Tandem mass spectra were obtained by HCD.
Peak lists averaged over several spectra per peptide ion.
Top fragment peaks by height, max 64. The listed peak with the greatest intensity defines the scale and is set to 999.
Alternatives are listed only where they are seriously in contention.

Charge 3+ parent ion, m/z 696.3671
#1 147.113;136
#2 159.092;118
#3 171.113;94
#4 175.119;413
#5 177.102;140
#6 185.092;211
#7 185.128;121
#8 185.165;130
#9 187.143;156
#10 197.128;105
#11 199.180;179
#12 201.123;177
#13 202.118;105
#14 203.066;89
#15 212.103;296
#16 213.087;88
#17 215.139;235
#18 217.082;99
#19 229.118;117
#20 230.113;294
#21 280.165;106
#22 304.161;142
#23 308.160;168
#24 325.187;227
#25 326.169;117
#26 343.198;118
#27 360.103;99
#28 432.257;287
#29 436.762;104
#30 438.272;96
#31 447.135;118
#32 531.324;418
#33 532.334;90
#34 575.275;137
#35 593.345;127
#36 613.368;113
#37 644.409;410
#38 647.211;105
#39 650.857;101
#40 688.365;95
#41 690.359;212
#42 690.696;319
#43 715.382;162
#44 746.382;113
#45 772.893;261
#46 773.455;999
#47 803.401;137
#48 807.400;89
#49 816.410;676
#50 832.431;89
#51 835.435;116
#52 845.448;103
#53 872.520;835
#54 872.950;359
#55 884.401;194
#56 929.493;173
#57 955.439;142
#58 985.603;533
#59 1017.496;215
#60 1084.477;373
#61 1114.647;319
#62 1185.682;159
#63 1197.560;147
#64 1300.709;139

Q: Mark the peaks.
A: 175.119 y1, 187.143 int(TL-CO), 197.128 int(TL-H2O), 201.123 int(LS), 202.118 a2, 203.066 int(SD), 212.103 b2-H2O, 213.087 b2-NH3, 215.139 int(TL), 229.118 int(VE), 230.113 b2, 304.161 y2, 325.187 b3-H2O, 326.169 b3-NH3, 343.198 b3, 360.103 int(DED), 432.257 y3, 436.762 y7++, 438.272 b4-H2O, 447.135 int(SDED), 531.324 y4, 532.334 y4 M+1, 593.345 y10++, 644.409 y5, 650.857 y11++, 690.359 precursor-H2O+++, 690.696 precursor-NH3+++, 715.382 y12++, 772.893 y13++, 773.455 y6, 807.400 y14-H2O++, 816.410 y14++, 872.520 y7, 872.950 y15++, 884.401 b8-H2O, 929.493 y16++, 955.439 b9-H2O, 985.603 y8, 1084.477 b10-H2O, 1114.647 y9, 1185.682 y10, 1197.560 b11-H2O, 1300.709 y11

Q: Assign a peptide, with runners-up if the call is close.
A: QTLLSDEDAELVEIVKER (prob. 0.99)

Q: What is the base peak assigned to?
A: m/z 773.455 represents y6, namely the last 6 residues (EIVKER), charge 1+.